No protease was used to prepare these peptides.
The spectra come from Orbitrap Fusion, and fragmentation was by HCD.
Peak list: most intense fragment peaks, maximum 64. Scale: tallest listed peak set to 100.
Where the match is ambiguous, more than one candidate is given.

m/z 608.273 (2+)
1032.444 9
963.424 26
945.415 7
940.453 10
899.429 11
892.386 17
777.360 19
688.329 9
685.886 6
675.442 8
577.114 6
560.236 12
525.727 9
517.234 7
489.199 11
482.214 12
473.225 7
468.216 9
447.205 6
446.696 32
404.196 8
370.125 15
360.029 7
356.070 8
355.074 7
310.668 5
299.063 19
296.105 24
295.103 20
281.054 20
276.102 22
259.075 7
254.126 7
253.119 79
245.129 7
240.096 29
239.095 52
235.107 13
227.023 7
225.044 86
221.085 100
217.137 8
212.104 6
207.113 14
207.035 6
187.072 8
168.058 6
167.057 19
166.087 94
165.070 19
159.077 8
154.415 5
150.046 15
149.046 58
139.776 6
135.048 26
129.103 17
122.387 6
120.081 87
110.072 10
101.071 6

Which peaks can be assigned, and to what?
y1: 166.087
y2: 253.119
y8: 940.453
b2: 276.102
b3: 404.196
b6: 777.360
b7: 892.386
b7++: 446.696
b8: 963.424
b8++: 482.214
b9++: 525.727
y2-H2O: 235.107
b2-CH4SO: 212.104
b2-NH3: 259.075
b8-CH4SO: 899.429
b8-H2O: 945.415
b9-H2O: 1032.444
internal PFED: 489.199
internal PFEDA: 560.236
Imm-Q: 101.071
Imm-F: 120.081

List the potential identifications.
{"M(ox)QKPFEDASF": "99%"}

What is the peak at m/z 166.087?
m/z 166.087 is labelled y1, which refers to the last residue (F), charge 1+.

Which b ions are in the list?
b2, b3, b6, b7, b8 and b9.

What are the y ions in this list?
y1, y2 and y8.

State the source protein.
Peptidyl-prolyl cis-trans isomerase NIMA-interacting 1 (PIN1, Q13526), residues 130 to 139.